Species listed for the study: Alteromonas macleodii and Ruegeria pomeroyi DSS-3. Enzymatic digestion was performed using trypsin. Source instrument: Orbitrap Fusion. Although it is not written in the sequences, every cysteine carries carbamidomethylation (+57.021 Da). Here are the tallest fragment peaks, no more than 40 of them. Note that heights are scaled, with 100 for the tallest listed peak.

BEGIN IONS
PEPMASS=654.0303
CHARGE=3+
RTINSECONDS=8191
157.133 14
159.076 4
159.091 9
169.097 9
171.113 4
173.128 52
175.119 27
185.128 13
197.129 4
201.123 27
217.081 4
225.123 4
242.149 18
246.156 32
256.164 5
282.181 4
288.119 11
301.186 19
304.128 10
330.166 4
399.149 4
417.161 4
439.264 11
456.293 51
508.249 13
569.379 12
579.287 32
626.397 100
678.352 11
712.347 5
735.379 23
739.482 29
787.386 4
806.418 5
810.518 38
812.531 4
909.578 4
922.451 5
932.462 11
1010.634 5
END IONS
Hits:
1. SLETDALGYTVALGLPALR [0.99]
Elemental formula: C88H146N22O28; Calculated mass: 1959.0677 Da; Bonds covered: 10 of 18; From protein: Aminotransferase (SPO2589, Q5LQA4); Residues: 62-80; Organism: Ruegeria pomeroyi; Observed mass: 1959.069 Da; Order not fixed by the main ion series: S1-L2, T4-G8, T10-V11, P16-L18
Peak labels:
AL-CO internal: 157.13
PA internal: 169.10
LG internal: 171.11
a2: 173.13
y1: 175.12
AL internal: 185.13
b2: 201.12
TD internal: 217.08
ALG internal: 242.15
LPA internal: 282.18
TDA internal: 288.12
b3: 330.17
ETDA internal: 417.16
y4-NH3: 439.26
y4: 456.29
y5: 569.38
y6: 626.40
b7-H2O: 712.35
y7: 739.48
b8: 787.39
y8: 810.52
y10: 1010.63